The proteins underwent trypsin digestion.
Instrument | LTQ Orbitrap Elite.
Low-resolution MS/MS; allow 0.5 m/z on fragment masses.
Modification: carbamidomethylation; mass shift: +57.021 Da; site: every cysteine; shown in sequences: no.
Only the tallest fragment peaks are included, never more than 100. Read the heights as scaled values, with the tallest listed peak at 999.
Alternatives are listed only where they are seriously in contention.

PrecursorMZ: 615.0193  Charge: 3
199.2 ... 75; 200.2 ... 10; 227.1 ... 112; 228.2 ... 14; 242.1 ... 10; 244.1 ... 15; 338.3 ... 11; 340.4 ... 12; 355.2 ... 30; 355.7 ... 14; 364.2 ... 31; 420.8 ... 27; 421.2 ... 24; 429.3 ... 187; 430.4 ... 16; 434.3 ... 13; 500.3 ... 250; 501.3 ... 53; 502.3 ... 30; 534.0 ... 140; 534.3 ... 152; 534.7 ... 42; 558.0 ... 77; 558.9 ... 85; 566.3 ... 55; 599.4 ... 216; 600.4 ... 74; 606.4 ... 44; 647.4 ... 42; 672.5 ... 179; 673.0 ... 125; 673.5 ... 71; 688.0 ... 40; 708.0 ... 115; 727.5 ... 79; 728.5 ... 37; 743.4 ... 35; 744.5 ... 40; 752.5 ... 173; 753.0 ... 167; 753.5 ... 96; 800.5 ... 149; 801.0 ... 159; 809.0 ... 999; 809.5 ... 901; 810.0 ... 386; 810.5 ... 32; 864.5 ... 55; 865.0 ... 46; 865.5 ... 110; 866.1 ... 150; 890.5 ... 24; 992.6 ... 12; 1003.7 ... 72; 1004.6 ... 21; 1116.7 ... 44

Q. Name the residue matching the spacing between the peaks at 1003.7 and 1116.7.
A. The residue mass of leucine or isoleucine (L/I) is 113.1, which matches the gap of 113.0.

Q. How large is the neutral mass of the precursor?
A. Take the m/z, subtract 1.00728, multiply what remains by 3, and you get 1842.036 Da.

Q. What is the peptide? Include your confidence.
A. ILIENHPSVLQVAGQPK (prob. 99%)

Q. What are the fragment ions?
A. {"199.2": "a2", "227.1": "b2 or y2-NH3", "340.4": "b3", "364.2": "y7++", "420.8": "y8++", "429.3": "y4", "430.4": "y4 M+1", "500.3": "y5", "501.3": "y5 M+1", "558.9": "b10++", "566.3": "b5-NH3", "599.4": "y6", "600.4": "y6 M+1", "672.5": "b12++", "688.0": "y13++", "708.0": "b13++", "727.5": "y7", "728.5": "y7 M+1", "752.5": "y14++", "800.5": "b15++ or b7-NH3", "809.0": "y15++", "865.5": "y16++", "1003.7": "b9", "1004.6": "b9 M+1", "1116.7": "b10"}

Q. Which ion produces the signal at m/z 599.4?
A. m/z 599.4, ion y6, the last 6 residues (VAGQPK), charge 1+.

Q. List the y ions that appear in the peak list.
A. y4, y5, y6, y7, y8, y13, y14, y15 and y16.